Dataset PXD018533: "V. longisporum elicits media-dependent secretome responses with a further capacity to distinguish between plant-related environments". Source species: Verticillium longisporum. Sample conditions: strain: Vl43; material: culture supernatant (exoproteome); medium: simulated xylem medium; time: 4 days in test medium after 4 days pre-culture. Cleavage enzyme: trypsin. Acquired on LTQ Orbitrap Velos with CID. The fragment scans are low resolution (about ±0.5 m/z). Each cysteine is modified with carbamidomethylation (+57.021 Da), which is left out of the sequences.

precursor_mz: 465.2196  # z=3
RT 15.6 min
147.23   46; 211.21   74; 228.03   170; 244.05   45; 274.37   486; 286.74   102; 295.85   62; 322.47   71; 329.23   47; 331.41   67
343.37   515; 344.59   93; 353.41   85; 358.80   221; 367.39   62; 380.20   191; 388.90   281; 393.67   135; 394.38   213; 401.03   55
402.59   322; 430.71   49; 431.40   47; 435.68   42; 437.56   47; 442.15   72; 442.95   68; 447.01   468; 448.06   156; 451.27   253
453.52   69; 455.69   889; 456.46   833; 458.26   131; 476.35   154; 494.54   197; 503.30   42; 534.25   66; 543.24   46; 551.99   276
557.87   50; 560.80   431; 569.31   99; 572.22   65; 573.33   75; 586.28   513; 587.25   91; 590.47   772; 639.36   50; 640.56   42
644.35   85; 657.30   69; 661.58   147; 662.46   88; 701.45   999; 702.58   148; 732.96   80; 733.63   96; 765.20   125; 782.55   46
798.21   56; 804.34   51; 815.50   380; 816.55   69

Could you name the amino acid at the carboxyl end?
It is arginine (R).

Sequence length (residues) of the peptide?
The peptide has 12 residues.

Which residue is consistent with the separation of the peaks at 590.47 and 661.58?
The step is 71.11; alanine (A) has residue mass 71.04 and matches it.

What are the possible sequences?
FDRDQAANSDVR
Match confidence: 0.99
Alternative assignments: -

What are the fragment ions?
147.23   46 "?"; 211.21   74 "?"; 228.03   170 "?"; 244.05   45 "?"; 274.37   486 "y2"; 286.74   102 "?"; 295.85   62 "y5^2"; 322.47   71 "?"; 329.23   47 "?"; 331.41   67 "y6^2"
343.37   515 "?"; 344.59   93 "?"; 353.41   85 "?"; 358.80   221 "?"; 367.39   62 "?"; 380.20   191 "?"; 388.90   281 "?"; 393.67   135 "?"; 394.38   213 "?"; 401.03   55 "?"
402.59   322 "b7^2"; 430.71   49 "?"; 431.40   47 "?"; 435.68   42 "?"; 437.56   47 "?"; 442.15   72 "?"; 442.95   68 "?"; 447.01   468 "?"; 448.06   156 "?"; 451.27   253 "?"
453.52   69 "?"; 455.69   889 "?"; 456.46   833 "?"; 458.26   131 "?"; 476.35   154 "y4"; 494.54   197 "b9-H2O^2"; 503.30   42 "b9^2"; 534.25   66 "?"; 543.24   46 "?"; 551.99   276 "b10-H2O^2"
557.87   50 "?"; 560.80   431 "b10^2"; 569.31   99 "?"; 572.22   65 "?"; 573.33   75 "?"; 586.28   513 "?"; 587.25   91 "?"; 590.47   772 "y5"; 639.36   50 "?"; 640.56   42 "?"
644.35   85 "?"; 657.30   69 "?"; 661.58   147 "y6"; 662.46   88 "?"; 701.45   999 "?"; 702.58   148 "?"; 732.96   80 "?"; 733.63   96 "?"; 765.20   125 "?"; 782.55   46 "?"
798.21   56 "?"; 804.34   51 "?"; 815.50   380 "?"; 816.55   69 "?"

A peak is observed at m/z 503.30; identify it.
Peak at m/z 503.30, assigned b9^2: the first 9 residues (FDRDQAANS), charge 2+.